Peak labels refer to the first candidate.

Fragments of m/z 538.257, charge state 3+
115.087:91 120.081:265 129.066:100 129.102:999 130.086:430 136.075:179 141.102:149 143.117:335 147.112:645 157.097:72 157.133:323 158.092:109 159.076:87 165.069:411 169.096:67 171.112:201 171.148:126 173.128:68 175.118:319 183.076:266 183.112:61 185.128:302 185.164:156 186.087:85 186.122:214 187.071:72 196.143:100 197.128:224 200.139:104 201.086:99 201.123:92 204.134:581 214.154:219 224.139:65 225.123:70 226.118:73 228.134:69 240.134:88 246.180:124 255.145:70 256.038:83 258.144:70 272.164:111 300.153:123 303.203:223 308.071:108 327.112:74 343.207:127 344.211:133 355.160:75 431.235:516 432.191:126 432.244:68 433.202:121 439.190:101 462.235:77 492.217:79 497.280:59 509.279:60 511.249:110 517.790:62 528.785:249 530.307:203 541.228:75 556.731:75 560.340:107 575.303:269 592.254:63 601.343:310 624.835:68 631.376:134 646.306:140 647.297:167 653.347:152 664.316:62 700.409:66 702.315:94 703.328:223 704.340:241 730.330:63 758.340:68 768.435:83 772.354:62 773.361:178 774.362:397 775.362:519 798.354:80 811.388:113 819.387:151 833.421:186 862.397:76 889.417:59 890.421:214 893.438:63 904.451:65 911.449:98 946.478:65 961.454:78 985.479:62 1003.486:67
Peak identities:
m/z 129.102: y1-H2O
m/z 130.086: y1-NH3
m/z 147.112: y1
m/z 186.122: y2-H2O
m/z 204.134: y2
m/z 303.203: y3
m/z 308.071: b2
m/z 509.279: y10-NH3++
m/z 517.790: y10++
m/z 560.340: y6
m/z 575.303: y11++
m/z 624.835: y12++
m/z 631.376: y7
m/z 653.347: y13++
m/z 768.435: y8
What it could be: {"M[Oxidation]C[Carbamidomethyl]GVDH[Oxidation]IHAGTVVGK": "leaning"}

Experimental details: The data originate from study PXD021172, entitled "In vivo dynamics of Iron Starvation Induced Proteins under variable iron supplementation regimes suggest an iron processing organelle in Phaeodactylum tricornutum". This sample is of Phaeodactylum tricornutum origin. The digestion used trypsin. The experiment used Q Exactive Plus as its mass spectrometer.